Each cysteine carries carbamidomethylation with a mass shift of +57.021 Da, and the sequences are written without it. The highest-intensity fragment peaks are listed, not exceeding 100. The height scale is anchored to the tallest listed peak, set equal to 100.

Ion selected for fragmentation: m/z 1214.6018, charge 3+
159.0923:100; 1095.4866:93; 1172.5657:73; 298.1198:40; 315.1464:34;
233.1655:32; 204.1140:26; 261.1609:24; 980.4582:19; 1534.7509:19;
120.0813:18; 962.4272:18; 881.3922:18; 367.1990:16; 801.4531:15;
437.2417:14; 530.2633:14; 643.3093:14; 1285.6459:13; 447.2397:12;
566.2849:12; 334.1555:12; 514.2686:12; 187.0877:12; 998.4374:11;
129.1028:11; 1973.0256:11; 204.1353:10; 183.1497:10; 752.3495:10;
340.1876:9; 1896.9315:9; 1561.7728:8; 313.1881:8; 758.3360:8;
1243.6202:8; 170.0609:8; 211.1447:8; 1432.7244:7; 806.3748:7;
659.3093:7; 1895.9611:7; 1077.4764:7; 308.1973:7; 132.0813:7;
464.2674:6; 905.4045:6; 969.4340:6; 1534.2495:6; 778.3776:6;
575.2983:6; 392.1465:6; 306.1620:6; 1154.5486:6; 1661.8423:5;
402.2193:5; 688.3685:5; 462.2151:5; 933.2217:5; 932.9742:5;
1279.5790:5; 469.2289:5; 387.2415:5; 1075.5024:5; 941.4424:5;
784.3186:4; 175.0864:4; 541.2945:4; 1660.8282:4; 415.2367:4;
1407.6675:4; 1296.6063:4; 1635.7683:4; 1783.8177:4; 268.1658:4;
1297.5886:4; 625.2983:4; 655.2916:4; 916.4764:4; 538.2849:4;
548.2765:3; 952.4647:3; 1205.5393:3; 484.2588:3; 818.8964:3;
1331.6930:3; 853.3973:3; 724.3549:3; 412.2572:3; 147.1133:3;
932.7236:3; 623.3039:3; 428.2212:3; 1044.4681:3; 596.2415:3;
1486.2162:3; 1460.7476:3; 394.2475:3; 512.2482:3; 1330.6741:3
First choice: LFWQPPLEEGEEVDPSKVEFLPLGFDEFYGK
Estimated confidence: almost certain
Formula: C174H245N35O51
Share of listed intensity explained: 53%
Backbone bonds with an ion: 18 of 30
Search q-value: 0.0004
Neutral mass: 3640.784 Da
Order not shown by the fragments: L1-F2, P5-D14, P15-K17
Peak annotations:
  120.0813 immonium F
  129.1028 y1-H2O+
  147.1133 y1+
  159.0923 immonium W
  204.1353 y2+
  233.1655 a2+
  261.1609 b2+
  268.1658 int(PLG)
  308.1973 int(PPL)
  313.1881 int(PSK)
  340.1876 int(PLE)
  367.1990 y3+
  392.1465 int(FDE)
  412.2572 int(PSKV)
  415.2367 int(PLGF)
  437.2417 int(PPLE)
  447.2397 b3+
  462.2151 int(FWQ)
  469.2289 int(PLEE)
  514.2686 y4+
  530.2633 int(PLGFD)
  566.2849 int(PPLEE)
  575.2983 b4+
  623.3039 int(PPLEEG)
  625.2983 y5-H2O+
  643.3093 y5+
  655.2916 int(PLEEGE)
  659.3093 int(PLGFDE)
  688.3685 int(PSKVEF)
  758.3360 y6+
  905.4045 y7+
  962.4272 y8+
  1075.5024 y9+
  1154.5486 y10-H2O+
  1172.5657 y10+
  1285.6459 y11+
  1331.6930 b23-H2O++
  1432.7244 y12+
  1534.2495 y27++
  1534.7509 y27++ isotope
  1561.7728 y13+
  1660.8282 y14+
  1661.8423 y14+ isotope
  1973.0256 y17+

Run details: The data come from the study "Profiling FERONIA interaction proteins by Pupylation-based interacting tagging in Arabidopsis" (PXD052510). Sample organism: Arabidopsis thaliana. Sample conditions: strain: Col-0; extract: anti-FLAG immunoprecipitation of pupylated proteins. The digestion used trypsin. Acquisition: HCD on Orbitrap Fusion Lumos.